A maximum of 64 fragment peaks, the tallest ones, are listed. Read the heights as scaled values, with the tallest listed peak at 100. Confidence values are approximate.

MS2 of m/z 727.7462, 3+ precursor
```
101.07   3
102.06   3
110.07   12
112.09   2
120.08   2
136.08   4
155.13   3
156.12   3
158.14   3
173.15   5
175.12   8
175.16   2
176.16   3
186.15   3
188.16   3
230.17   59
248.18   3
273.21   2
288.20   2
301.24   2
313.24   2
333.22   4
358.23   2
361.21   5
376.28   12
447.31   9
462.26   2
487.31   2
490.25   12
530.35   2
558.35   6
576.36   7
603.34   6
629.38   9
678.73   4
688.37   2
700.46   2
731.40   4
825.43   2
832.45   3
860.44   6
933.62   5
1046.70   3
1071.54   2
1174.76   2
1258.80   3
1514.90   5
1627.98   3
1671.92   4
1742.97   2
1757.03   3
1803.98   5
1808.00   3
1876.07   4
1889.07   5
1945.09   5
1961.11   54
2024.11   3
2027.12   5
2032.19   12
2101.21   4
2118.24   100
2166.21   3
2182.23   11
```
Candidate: [+229.1629]-MEIQEM[+15.9949]QLK[+229.1629]EAK[+229.1629]
Estimated confidence: 65%
Competing matches: [+229.1629]-MELQEM[+15.9949]QLK[+229.1629]EAK[+229.1629] (prob. 35%)
The I/L forms fit the peaks equally well.
Labelled peaks (first sequence): cleaved tag 230.17; y1 376.28; b2 490.25; y2 447.31; y3 576.36; b3 603.34; y3-H2O 558.35; b5 860.44; b1 361.21; y11-NH3 1803.98; y9-CH4SO 1514.90; y4 933.62; b4 731.40; a1 333.22; imm(E) 102.06; y10-CH4SO 1627.98; y11-CH4SO 1757.03; y5 1046.70; imm(Q) 101.07; a5 832.45; y6 1174.76; a2 462.26; b7-CH4SO 1071.54

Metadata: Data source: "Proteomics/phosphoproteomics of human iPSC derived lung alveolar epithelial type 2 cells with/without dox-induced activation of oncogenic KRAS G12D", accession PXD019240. Sample source (organism): Homo sapiens. The sample: strain: iPSC line with NKX2-1 GFP and SFTPC tdTomato reporters; material: iPSC-derived alveolar epithelial type 2 cells; genotype: doxycycline-inducible KRAS G12D in AAVS1; extract: whole proteome; tmt mix: doxycycline vs vehicle. The protein sample was treated with trypsin for digestion. These spectra were measured on Q Exactive HF-X. Peaks come from MaxQuant's processed lists, in which most multiply charged fragments are given as 1+.